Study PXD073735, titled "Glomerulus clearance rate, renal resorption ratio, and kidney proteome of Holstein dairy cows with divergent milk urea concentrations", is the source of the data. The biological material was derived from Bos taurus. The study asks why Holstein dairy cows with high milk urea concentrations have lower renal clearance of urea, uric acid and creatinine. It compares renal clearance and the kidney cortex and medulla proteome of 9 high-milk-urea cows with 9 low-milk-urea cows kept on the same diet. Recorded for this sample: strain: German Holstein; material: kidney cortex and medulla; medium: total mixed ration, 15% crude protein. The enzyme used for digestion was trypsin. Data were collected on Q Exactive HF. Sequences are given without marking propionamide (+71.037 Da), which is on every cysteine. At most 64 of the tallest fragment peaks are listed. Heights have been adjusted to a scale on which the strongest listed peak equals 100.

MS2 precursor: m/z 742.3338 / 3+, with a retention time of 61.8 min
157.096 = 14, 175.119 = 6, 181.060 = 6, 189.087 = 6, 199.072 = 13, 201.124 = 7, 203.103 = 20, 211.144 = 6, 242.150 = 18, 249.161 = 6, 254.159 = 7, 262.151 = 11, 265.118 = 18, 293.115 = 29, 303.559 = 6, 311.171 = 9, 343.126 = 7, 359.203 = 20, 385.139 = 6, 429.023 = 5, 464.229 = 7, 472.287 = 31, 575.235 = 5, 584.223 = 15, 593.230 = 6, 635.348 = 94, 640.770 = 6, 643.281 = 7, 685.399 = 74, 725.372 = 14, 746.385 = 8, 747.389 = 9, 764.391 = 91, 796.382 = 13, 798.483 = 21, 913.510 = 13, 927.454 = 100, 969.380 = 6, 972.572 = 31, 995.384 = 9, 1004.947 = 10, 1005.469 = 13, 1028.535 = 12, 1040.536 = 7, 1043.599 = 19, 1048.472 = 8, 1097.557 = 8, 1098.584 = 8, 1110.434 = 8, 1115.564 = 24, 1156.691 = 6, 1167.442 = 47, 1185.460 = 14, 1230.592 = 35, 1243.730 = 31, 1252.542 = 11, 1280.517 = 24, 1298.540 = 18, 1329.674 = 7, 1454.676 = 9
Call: ESGSSWHGGQDGLYEYLRPS - secure, 99%
Modified residues: none
Elemental formula: C97H137N27O34
Monoisotopic mass: 2223.9821 Da
Bond coverage: 12 of 19
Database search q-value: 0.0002
Neutral mass: 2223.980 Da
Cleavage: one end was not made by the enzyme
Residues the ladder does not order: G3-W6, G8-D11, P19-S20
Ion assignments: a2 = 189.087, b2-18 = 199.072, y2 = 203.103, RP internal = 254.159, YE-28 internal = 265.118, YE internal = 293.115, b4-18 = 343.126, y3 = 359.203, y7^2 = 464.229, y4 = 472.287, b12-18^2 = 584.223, b12^2 = 593.230, y5 = 635.348, b13-18^2 = 640.770, y6-18 = 746.385, y6 = 764.391, y14^2 = 796.382, y7 = 927.454, b10-18 = 995.384, y18^2 = 1004.947, y8 = 1040.536, y19^2 = 1048.472, y9 = 1097.557, b11-18 = 1110.434, b12-18 = 1167.442, b12 = 1185.460, b13-18 = 1280.517, b13 = 1298.540, y13 = 1454.676